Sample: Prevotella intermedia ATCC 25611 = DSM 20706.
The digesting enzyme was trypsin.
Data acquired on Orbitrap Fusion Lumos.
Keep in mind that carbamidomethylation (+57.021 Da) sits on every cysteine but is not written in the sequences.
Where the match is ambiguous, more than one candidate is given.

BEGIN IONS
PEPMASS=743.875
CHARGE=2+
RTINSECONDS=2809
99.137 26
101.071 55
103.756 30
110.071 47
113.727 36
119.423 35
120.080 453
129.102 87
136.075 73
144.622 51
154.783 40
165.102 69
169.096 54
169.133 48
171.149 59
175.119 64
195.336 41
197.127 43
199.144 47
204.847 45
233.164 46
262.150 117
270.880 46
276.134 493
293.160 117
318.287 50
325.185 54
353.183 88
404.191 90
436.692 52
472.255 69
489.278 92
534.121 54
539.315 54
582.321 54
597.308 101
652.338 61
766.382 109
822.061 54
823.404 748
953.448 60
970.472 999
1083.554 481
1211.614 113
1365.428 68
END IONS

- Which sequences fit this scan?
  GAFQLFGNYNISR (99%)

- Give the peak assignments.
  * 970.472 = y(8)
* 823.404 = y(7)
* 276.134 = b(3)
* 1083.554 = y(9)
* 120.080 = Imm-F
* 262.150 = y(2)
* 1211.614 = y(10)
* 766.382 = y(6)
* 597.308 = y(10)-H2O²⁺
* 489.278 = y(4)
* 404.191 = b(4)
* 136.075 = Imm-Y
* 472.255 = y(4)-NH3
* 175.119 = y(1)
* 652.338 = y(5)
* 953.448 = y(8)-NH3
* 101.071 = a(2)

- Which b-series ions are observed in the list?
  b3 and b4.

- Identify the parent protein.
  DUF490 domain-containing protein (CUC04_08930, A0A2G9ICK6), residues 1196 to 1208 (not unique: other genes encoding it, 5).

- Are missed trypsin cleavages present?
  Zero missed sites.